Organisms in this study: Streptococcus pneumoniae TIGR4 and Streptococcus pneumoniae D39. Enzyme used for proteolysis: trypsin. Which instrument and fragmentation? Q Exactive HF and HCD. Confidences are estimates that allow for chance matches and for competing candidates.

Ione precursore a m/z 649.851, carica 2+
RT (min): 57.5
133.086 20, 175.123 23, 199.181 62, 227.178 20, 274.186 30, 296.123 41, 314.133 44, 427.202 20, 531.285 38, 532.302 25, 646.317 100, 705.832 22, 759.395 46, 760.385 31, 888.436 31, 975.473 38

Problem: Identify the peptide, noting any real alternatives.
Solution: LLPSEIN(deam)GAEVR (99%)

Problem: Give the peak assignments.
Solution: y6 646.317 | a2 199.181 | y7 759.395 | internal-PSE 314.133 | internal-PSE-18 296.123 | y5 531.285 | y9 975.473 | y8 888.436 | y2 274.186

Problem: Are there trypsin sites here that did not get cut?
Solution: There are none.

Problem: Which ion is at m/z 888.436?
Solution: The ion y8 accounts for m/z 888.436: the last 8 residues (EINGAEVR), charge 1+.